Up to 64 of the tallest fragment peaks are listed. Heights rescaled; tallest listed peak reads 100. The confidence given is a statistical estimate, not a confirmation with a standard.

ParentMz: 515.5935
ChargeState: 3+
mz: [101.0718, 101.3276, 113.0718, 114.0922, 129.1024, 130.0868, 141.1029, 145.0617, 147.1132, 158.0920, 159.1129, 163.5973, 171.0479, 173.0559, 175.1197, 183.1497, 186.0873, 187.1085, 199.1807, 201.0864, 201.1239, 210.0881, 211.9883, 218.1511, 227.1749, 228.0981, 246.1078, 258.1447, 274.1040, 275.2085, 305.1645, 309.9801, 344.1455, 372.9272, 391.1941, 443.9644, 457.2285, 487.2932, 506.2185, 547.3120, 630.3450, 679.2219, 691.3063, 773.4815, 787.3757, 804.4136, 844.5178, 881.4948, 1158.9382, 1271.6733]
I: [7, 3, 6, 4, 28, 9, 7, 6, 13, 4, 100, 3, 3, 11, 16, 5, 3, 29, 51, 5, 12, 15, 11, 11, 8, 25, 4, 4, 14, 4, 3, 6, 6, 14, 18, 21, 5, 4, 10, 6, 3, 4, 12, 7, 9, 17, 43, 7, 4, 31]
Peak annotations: imm. Q (101.0718); a2 (145.0617); y1-17 (158.0920); b2 (173.0559); y1 (175.1197); a3 (246.1078); b3 (274.1040); y3 (391.1941); y4 (506.2185); y6 (691.3063); y11 (1271.6733)
Match: DGTPIRLTGQDSER, 90%
Modified residues: none | Chemical formula: C62H105N21O25 | Calculated mass: 1543.7590 Da | Intensity explained: 20% | Backbone bonds with an ion: 6 of 13 | Protein match: 2-oxoglutarate dehydrogenase E1 component (odhA, P23129) | Organism: Bacillus subtilis | Observed mass: 1543.759 Da | Stretches of unproven order: D1-G2, P4-T8, G9-Q10, S12-E13

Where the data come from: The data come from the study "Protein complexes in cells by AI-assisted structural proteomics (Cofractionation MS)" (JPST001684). Taxonomy: Bacillus subtilis subsp. subtilis str. 168. Sample conditions: strain: 168. The protease used was trypsin. The instrument was Q Exactive.